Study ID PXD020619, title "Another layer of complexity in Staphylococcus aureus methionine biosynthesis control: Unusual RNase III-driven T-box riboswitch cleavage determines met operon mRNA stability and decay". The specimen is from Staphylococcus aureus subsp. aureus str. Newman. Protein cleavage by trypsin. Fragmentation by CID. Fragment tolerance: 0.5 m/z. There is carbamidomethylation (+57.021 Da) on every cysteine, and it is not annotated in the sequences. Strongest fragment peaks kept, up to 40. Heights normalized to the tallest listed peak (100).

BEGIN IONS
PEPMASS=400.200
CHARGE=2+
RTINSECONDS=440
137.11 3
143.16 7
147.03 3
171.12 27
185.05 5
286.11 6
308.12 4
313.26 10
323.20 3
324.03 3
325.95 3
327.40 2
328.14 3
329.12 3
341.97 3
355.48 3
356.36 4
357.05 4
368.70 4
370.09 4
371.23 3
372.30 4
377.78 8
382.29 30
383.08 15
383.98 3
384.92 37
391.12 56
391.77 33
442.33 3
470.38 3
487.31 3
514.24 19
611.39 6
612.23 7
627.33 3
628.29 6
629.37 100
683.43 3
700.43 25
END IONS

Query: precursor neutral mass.
798.385 Da, the result of (m/z minus 1.00728) times 2.

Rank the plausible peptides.
VADNSGAR[Label:13C(6)15N(4)] (very high)

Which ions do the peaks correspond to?
143.16 [a2], 171.12 [b2], 185.05 [y1], 286.11 [b3], 313.26 [y3], 382.29 [b4-H2O or y4-H2O], 391.12 [precursor-H2O++], 487.31 [b5], 514.24 [y5], 611.39 [y6-H2O], 612.23 [y6-NH3], 629.37 [y6], 700.43 [y7]

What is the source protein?
Large ribosomal subunit protein uL14 (rplN, A6QJ82), residues 10 to 17.